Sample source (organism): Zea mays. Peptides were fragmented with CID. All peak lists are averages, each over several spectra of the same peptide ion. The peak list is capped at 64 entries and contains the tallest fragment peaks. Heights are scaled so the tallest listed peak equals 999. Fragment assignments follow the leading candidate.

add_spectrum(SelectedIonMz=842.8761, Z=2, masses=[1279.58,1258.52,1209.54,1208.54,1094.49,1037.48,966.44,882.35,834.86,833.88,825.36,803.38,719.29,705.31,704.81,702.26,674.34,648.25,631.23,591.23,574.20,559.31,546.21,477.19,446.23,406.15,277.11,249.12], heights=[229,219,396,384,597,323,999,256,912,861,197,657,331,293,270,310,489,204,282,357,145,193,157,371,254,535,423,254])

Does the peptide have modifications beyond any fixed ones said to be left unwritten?
None.

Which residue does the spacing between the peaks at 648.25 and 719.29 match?
Difference 71.04, in line with alanine (A) (residue mass 71.04).

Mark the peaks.
966.44 [y8], 803.38 [y7], 1094.49 [y10], 406.15 [b3], 674.34 [y6], 277.11 [b2], 1209.54 [y11 isotope], 1208.54 [y11], 477.19 [b4], 591.23 [b5], 719.29 [b7], 1037.48 [y9], 702.26 [b7-NH3], 705.31 [y13²⁺ isotope], 631.23 [b6-NH3], 704.81 [y13²⁺], 882.35 [b8], 446.23 [y4], 249.12 [a2], 1279.58 [y12], 648.25 [b6], 559.31 [y5], 574.20 [b5-NH3]

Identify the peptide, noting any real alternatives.
FEEANGAYEDLNQGK (0.99)

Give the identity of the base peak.
Identity of m/z 966.44: y8 - the last 8 residues (YEDLNQGK), charge 1+.

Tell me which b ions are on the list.
b2, b3, b4, b5, b6, b7 and b8.